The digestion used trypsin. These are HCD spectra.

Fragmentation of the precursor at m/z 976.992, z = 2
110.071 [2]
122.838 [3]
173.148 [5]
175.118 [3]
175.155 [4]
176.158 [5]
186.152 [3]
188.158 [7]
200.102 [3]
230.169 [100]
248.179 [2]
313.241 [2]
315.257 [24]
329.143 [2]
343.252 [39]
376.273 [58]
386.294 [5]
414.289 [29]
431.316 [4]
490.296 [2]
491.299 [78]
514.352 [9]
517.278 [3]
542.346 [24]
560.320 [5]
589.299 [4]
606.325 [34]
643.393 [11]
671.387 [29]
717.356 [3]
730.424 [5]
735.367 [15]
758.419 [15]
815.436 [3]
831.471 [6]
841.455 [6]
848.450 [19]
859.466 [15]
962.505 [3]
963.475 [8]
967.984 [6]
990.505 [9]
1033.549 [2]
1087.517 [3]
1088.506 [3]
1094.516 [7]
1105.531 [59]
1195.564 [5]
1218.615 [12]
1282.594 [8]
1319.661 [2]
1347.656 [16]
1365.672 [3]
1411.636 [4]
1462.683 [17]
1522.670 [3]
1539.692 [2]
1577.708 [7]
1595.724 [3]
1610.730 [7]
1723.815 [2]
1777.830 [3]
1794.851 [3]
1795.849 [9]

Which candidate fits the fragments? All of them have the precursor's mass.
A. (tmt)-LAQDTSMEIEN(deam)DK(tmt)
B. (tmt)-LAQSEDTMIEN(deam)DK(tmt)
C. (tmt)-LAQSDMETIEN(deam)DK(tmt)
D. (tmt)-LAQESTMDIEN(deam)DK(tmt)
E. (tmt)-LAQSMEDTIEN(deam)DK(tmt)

Choose D, (tmt)-LAQESTMDIEN(deam)DK(tmt).

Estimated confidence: near certain
Peak assignments:
200.102: internal-AQ
230.169: tag ion
315.257: a1
329.143: internal-AQE
343.252: b1
376.273: y1
386.294: a2
414.289: b2
491.299: y2
514.352: a3
542.346: b3
589.299: y3-NH3
606.325: y3
643.393: a4
671.387: b4
717.356: y4-H2O
730.424: a5
735.367: y4
758.419: b5
831.471: a6
841.455: b6-H2O
848.450: y5
859.466: b6
962.505: a7
963.475: y6
967.984: precursor-H2O++
990.505: b7
1087.517: b8-H2O
1088.506: b8-NH3
1094.516: y7
1105.531: b8
1195.564: y8
1218.615: b9
1282.594: y9
1319.661: a10
1347.656: b10
1411.636: y10
1462.683: b11
1522.670: y11-NH3
1539.692: y11
1577.708: b12
1610.730: y12